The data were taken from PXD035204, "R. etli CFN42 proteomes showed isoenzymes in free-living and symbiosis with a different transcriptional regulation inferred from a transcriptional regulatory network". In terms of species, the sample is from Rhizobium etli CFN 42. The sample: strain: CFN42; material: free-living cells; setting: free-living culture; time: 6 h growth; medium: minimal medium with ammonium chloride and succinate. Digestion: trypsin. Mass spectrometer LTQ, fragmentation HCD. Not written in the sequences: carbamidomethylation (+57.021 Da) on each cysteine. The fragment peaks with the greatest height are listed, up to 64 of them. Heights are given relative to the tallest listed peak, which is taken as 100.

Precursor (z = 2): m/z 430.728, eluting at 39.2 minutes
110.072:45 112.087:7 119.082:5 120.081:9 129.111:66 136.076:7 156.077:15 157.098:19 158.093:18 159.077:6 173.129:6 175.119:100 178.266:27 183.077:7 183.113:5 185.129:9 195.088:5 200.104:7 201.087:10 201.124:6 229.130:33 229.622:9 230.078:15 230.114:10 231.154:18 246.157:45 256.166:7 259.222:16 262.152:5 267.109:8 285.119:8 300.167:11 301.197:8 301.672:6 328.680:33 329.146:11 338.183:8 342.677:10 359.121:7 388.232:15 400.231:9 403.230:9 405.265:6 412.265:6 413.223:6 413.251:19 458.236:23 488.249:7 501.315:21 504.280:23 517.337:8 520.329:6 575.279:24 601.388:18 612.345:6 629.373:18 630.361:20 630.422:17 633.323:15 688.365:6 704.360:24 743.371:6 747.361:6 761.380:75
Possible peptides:
1. VGAETLDR (high)
Chemical formula: C35H61N11O14; Explained intensity: 29%; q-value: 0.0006; Protein match: Transcriptional regulator protein, LacI family (RHE_PF00305, Q2JYZ1); Position in protein: 28-35; Neutral mass: 859.441 Da; Order taken from the database: L6-D7
Peaks accounted for:
y1 175.12
y7 761.38
y6 704.36
y4 504.28
b2 157.10
y1-17 158.09
y5 633.32
y3 403.23
imm. R-17 112.09
y7-18 743.37